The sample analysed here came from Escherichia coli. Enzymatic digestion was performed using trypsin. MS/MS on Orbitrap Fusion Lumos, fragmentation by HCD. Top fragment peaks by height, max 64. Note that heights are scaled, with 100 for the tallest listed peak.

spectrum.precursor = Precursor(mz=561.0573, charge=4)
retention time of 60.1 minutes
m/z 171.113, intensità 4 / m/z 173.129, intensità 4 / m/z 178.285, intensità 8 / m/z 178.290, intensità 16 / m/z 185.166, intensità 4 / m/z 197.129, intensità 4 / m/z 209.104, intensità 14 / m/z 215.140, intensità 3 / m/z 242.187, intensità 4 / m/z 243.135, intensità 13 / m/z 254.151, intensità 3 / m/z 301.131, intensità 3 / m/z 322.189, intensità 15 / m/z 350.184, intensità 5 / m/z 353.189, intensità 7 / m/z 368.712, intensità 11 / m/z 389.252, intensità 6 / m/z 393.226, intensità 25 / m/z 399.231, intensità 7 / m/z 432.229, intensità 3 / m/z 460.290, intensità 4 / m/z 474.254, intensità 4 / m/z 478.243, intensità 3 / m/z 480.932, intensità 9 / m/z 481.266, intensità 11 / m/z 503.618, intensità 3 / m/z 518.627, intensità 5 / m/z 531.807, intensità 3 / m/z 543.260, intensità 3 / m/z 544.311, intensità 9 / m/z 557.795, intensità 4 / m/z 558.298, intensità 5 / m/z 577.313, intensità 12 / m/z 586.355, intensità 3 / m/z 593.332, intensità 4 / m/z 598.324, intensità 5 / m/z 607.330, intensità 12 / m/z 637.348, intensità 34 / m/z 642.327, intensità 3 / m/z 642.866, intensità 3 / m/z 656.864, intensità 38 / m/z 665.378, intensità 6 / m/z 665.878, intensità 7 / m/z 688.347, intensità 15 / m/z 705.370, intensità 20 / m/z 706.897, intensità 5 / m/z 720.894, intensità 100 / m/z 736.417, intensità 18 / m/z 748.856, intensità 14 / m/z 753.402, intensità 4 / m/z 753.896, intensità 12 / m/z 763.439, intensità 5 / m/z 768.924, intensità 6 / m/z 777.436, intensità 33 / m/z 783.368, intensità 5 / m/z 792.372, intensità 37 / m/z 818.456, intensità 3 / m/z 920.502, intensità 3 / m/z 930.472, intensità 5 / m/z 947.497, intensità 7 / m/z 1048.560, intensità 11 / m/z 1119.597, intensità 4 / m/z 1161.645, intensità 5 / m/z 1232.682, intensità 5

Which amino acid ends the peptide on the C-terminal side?
R (arginine).

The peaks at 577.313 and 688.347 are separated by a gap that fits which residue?
Gap of 111.034 observed, consistent with residue mass 111.032 for glutamate (E) with dehydration.

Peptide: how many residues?
Its length is 21 residues.

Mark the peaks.
389.252 -> y3 +LTR; 577.313 -> y5 +GM; 688.347 -> y6 +E(-h2o); 753.402 -> y14(2+); 209.104 -> b2 +AH; 322.189 -> b3 +L; 393.226 -> b4 +A; 637.348 -> b6 +PF; 736.417 -> b7 +V; 368.712 -> b7(2+); 557.795 -> b11(2+); 607.330 -> b12(2+) +V; 656.864 -> b13(2+) +V; 720.894 -> b14(2+) +Q; 480.932 -> b14(3+); 777.436 -> b15(2+) +I; 518.627 -> b15(3+); 598.324 -> b12-H2O(2+); 768.924 -> b15-NH3(2+); 197.129 -> int(VP); 215.140 -> int(LT); 254.151 -> int(VPG); 478.243 -> int(PGHSV); 481.266 -> b14(3+) 13C

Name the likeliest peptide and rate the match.
AHLAPFVPGHSVVQIE(-h2o)GMLTR
P(correct): 90%

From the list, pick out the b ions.
b2, b3, b4, b6, b7, b11, b12, b13, b14 and b15.

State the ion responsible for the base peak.
The ion observed at m/z 720.894 is b14(2+). It represents the first 14 residues (AHLAPFVPGHSVVQ), charge 2+.

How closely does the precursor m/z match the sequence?
+5.0 ppm, based on a calculated m/z of 561.0545.

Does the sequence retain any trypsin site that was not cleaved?
No missed cleavages.